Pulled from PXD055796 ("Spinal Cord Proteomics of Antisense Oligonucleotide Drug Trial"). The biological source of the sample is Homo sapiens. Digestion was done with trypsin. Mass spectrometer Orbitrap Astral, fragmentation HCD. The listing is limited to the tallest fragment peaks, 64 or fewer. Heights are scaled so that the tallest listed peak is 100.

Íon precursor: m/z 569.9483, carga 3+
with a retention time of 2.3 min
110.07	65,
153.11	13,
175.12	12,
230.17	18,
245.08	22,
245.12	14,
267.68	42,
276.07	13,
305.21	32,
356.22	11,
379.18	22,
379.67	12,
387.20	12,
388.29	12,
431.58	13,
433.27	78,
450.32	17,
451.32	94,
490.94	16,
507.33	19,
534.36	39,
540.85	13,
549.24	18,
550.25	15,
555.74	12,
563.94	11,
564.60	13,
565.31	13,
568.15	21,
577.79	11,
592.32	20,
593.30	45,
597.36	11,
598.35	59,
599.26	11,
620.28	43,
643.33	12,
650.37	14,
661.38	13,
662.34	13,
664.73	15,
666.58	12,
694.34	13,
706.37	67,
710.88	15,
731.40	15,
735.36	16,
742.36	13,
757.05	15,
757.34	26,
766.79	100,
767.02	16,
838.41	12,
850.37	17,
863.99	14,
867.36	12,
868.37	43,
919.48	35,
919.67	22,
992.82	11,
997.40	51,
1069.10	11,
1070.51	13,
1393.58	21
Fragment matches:
mz,ion
451.32,y1+
598.35,y2+
356.22,y3++
433.27,b1+
593.30,b2+
868.37,b4+
997.40,b5+
534.36,y2-CH4SO+
565.31,a2+
563.94,precursor-H2O+++
305.21,tag ion
Potential peptides: {"(tmtpro)-QC(cam)C(cam)DEIM(ox)K(tmtpro)": 0.99}
Bonds covered: 6 of 7 | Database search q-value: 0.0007 | Protein: Rhotekin (RTKN, Q9BST9) | Location: 423-430 | Protein's organism: Homo sapiens | Order not shown by the fragments: C3-D4
Likely interfering peptide: (tmtpro)-TANDMIHAENMR, 3+, precursor 569.61. Ions: y1+ 175.12, y4+ 549.24, y5+ 620.28, b4+ 706.37, y6+ 757.34